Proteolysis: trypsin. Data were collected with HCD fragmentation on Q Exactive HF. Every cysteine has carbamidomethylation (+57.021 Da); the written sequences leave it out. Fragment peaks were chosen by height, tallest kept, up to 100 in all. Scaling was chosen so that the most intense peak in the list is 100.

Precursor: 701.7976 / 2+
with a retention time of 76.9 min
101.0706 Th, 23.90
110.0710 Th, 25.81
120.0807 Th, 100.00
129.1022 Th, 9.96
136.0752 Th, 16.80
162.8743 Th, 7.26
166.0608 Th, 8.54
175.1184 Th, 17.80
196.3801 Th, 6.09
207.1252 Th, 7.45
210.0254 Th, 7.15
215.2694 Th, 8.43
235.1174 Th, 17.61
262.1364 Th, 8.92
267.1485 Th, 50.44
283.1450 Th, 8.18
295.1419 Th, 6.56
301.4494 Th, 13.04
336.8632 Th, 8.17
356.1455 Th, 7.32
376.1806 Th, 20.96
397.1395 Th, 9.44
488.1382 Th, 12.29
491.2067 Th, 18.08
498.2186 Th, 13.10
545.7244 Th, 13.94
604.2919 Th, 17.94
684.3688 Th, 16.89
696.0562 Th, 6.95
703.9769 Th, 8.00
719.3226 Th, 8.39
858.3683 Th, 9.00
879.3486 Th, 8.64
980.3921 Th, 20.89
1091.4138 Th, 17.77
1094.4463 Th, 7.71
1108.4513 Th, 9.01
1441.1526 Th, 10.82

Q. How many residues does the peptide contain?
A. Number of residues: 11.

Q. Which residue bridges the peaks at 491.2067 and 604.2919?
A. Gap: 113.0852 | Match: leucine or isoleucine (L/I) | Residue mass: 113.0841

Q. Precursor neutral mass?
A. That works out to 1401.581 Da: (m/z − 1.00728) × 2.

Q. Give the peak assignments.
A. 262.1364: y2; 376.1806: y3; 491.2067: y4; 604.2919: y5; 719.3226: y6; 879.3486: y7; 980.3921: y8; 1108.4513: y9; 295.1419: b2; 129.1022: y1-H2O; 1091.4138: y9-NH3; 545.7244: y9-H2O 2+; 267.1485: a2; 101.0706: Q immonium; 120.0807: F immonium

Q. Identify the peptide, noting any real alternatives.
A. {"FFQTCDLDNDK": 0.99}

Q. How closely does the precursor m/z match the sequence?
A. Theoretical m/z = 701.8008, thus error = -4.6 ppm.

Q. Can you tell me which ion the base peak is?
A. Peak at m/z 120.0807, assigned F immonium: the immonium ion of phenylalanine.